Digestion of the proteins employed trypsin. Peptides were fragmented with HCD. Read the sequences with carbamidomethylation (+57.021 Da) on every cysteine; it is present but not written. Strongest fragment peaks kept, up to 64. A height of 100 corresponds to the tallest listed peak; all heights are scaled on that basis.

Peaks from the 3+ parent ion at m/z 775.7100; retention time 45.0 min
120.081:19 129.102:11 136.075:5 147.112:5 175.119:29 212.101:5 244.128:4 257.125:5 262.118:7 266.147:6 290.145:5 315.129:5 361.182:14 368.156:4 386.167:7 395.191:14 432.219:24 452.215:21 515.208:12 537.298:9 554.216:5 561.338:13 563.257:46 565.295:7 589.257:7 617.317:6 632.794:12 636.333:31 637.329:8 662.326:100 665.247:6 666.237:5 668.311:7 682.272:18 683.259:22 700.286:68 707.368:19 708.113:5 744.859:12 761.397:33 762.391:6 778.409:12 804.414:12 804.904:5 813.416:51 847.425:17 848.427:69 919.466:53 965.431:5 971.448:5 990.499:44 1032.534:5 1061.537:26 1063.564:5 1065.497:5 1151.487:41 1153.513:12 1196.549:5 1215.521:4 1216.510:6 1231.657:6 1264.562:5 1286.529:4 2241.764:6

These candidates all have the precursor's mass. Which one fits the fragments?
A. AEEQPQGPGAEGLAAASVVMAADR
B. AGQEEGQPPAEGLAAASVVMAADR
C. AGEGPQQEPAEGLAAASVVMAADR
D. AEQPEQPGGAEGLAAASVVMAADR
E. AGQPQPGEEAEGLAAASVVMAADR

B

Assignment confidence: secure, 99%
Marked peaks:
175.119: y1
257.125: b3
266.147: int(PPA)
290.145: y2
315.129: int(GQE)
361.182: y3
368.156: b4-H2O
386.167: b4
395.191: int(PPAE)
432.219: y4
452.215: int(PPAEG)
515.208: b5
554.216: b6-H2O
563.257: y5
565.295: int(PPAEGL)
662.326: y6
682.272: b7-H2O
683.259: b7-NH3
700.286: b7
707.368: y15-H2O++
761.397: y7
804.414: y17-H2O++
804.904: y17-NH3++
813.416: y17++
848.427: y8
919.466: y9
965.431: b10
990.499: y10
1061.537: y11
1151.487: b12
1231.657: y13
1264.562: b13